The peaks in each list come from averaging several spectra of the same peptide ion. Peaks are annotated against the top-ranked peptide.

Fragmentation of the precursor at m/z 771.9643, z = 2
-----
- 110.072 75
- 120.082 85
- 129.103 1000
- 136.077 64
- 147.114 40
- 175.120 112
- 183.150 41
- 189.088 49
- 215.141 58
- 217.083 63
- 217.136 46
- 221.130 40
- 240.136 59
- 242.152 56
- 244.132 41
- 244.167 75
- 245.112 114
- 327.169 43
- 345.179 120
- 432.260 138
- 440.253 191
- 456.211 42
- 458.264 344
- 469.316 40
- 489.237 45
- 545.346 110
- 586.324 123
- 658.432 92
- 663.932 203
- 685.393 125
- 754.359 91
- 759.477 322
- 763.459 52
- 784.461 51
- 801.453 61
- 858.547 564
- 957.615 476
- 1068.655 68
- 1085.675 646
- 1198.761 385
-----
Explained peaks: y1 = 175.120 | a2 = 189.088 | internal TL = 215.141 | b2 = 217.083 | internal LQ = 242.152 | b3-H2O = 327.169 | b3 = 345.179 | y4 = 432.260 | b4-H2O = 440.253 | b4 = 458.264 | internal KLQV = 469.316 | y5 = 545.346 | b5 = 586.324 | y6 = 658.432 | y12^2+ = 663.932 | b6 = 685.393 | y7 = 759.477 | p-NH3^2+ = 763.459 | b7 = 784.461 | y8 = 858.547 | y9 = 957.615 | y10-NH3 = 1068.655 | y10 = 1085.675 | y11 = 1198.761
Peptide matches:
#1 SEKLQVVTLLGSLR (confidence 0.99)
Chemical formula: C68H123N19O21 | Calculated mass: 1541.9141 Da | Bonds covered: 10 of 13 | From protein: Quinone reductase (chrR, P0AGE6) | Protein positions: 2-15 | Protein's organism: Escherichia coli | Residues the ladder does not order: S1-E2, G11-L13

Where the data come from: Taxonomy: Escherichia coli. Fragmentation was done with HCD.